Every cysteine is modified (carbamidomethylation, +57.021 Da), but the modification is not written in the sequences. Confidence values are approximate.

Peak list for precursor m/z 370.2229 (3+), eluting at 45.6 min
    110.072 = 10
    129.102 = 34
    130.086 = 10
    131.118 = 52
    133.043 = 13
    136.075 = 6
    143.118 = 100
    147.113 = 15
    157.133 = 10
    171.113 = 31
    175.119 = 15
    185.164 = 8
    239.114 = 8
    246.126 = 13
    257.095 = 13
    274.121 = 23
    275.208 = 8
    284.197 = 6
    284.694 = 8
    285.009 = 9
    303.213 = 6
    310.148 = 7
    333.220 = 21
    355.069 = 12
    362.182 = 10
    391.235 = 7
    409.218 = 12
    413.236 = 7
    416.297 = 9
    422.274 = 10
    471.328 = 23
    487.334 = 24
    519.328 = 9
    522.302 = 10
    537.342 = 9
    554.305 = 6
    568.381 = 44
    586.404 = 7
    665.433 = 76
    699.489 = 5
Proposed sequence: AVLCPPPVKK (confidence 0.99)
Modified residues: only the fixed ones | Error: -0.5 ppm | Backbone bonds with an ion: 7 of 9 | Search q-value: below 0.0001 | Order taken from the database: A1-V2, P7-V8
Peak annotations: 143.118 a2 | 665.433 y6 | 568.381 y5 | 129.102 y1-18 | 171.113 b2 | 471.328 y4 | 274.121 int. LC | 333.220 y6^2+ | 147.113 y1 | 246.126 int. LC-28 | 133.043 imm. C(cam) | 422.274 int. PPVK | 130.086 y1-17 | 519.328 int. PPPVK | 284.694 y5^2+ | 275.208 y2 | 391.235 int. PPPV | 413.236 y7^2+ | 284.197 b3

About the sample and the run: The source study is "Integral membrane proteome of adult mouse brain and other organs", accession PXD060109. Species: Mus musculus. Sample conditions: genotype: wild type; material: lung; extract: integral membrane fraction (carbonate-extracted); time: adult. Digestion protease: trypsin.